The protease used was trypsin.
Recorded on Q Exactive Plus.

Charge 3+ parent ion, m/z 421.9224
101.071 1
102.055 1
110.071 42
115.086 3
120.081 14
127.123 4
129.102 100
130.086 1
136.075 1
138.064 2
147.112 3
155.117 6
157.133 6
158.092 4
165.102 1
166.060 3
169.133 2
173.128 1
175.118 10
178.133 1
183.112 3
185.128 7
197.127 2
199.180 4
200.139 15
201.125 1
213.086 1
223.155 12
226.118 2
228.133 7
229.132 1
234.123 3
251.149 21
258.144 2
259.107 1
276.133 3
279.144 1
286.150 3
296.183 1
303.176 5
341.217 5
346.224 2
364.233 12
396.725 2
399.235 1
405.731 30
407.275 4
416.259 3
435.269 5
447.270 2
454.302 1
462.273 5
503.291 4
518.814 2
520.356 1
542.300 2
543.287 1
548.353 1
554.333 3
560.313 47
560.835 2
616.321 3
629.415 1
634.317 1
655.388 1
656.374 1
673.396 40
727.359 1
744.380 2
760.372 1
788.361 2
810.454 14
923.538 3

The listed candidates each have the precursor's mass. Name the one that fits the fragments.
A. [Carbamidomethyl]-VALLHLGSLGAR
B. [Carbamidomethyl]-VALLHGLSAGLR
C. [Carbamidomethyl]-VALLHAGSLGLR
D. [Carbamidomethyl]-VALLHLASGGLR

Final answer: A, [Carbamidomethyl]-VALLHLGSLGAR.

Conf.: strong
Annotated peaks:
ion	m/z
y1	175.118
y3	303.176
y4	416.259
y5	503.291
y6	560.313
y7	673.396
y8	810.454
y8++	405.731
y9	923.538
y9++	462.273
y10++	518.814
y11++	554.333
b2	228.133
b3	341.217
b4	454.302
b5++	296.183
y1-NH3	158.092
y2-NH3	229.132
y3-NH3	286.150
y4-NH3	399.235
y6-H2O	542.300
y6-NH3	543.287
y7-H2O	655.388
y7-NH3	656.374
y8-H2O++	396.725
a1	129.102
a2	200.139
int(AL-CO)	157.133
int(SL-CO)	173.128
int(SL-H2O)	183.112
int(AL)	185.128
int(SL)	201.125
int(LH-CO)	223.155
int(LH)	251.149
int(LGS)	258.144
int(LLH)	364.233
int(ALLH)	435.269
imm(H)	110.071